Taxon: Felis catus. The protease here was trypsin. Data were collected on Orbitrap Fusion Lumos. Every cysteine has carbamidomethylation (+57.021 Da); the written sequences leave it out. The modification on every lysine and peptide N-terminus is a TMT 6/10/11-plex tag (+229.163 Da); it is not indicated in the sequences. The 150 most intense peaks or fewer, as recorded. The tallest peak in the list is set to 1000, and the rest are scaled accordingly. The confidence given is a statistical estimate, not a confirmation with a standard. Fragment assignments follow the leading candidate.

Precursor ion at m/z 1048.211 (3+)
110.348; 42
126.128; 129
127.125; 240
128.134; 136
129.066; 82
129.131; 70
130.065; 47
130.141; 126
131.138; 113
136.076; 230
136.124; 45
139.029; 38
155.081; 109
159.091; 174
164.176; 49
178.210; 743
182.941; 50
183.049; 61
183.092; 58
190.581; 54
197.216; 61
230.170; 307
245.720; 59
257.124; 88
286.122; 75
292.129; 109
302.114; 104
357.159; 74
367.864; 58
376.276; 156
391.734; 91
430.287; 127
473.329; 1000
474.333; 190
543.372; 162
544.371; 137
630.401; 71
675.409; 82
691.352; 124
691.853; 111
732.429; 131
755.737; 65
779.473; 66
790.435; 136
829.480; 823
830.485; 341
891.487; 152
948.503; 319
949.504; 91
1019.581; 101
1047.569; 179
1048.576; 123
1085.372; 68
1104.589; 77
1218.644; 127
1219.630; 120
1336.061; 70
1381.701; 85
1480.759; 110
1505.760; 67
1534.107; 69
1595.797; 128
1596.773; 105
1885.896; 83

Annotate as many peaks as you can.
376.276 y1, 473.329 y2, 675.409 y4, 732.429 y5, 829.480 y6, 430.287 b2, 543.372 b3, 630.401 b4, 790.435 b5, 891.487 b6, 948.503 b7, 1104.589 b9, 1218.644 b10, 1381.701 b11, 1480.759 b12, 1595.797 b13, 155.081 int PG, 257.124 int QQ, 286.122 int PGM, 292.129 int YQ, 302.114 int DW, 357.159 int PGMA, 136.076 Imm-Y, 159.091 Imm-W, 230.170 intact tag, 126.128 tag reporter, 127.125 tag reporter, 128.134 tag reporter, 129.131 tag reporter, 130.141 tag reporter, 131.138 tag reporter, 474.333 y2 iso1, 830.485 y6 iso1, 949.504 b7 iso1

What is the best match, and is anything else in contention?
VTISCTGVGNYVDWYQQIPGMAPK
How sure: 99%

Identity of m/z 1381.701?
m/z 1381.701 is identified as b11, representing the first 11 residues (VTISCTGVGNY), charge 1+.

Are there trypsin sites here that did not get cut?
Count: 0.

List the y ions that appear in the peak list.
y1, y2, y4, y5 and y6.

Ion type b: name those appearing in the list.
b2, b3, b4, b5, b6, b7, b9, b10, b11, b12 and b13.